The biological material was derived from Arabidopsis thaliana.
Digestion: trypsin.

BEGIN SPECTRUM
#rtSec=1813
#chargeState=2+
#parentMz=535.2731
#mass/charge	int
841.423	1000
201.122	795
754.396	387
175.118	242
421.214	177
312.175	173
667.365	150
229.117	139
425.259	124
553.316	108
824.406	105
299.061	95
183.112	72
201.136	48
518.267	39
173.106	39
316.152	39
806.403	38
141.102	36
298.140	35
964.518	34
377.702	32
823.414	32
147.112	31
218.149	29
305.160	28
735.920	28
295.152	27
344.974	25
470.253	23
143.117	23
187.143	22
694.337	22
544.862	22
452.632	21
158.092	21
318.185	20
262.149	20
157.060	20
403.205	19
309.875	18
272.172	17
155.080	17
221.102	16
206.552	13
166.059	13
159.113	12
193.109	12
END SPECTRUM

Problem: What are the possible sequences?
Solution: DLSSNQLHR (99%)

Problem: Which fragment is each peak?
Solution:
158.092	y1-NH3
175.118	y1
201.122	a2
229.117	b2
295.152	y2-NH3
298.140	b3-H2O
312.175	y2
316.152	b3
377.702	y6²⁺
421.214	y7²⁺
425.259	y3
553.316	y4
667.365	y5
754.396	y6
823.414	y7-H2O
824.406	y7-NH3
841.423	y7

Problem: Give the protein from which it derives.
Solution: Importin subunit beta-1 (KPNB1, Q9FJD4), residues 697 to 705.

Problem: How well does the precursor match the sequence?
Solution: The m/z should be 535.2729 in theory, so the error is +0.4 ppm.

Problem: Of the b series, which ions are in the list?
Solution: b2 and b3.

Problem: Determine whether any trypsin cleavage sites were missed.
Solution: None present.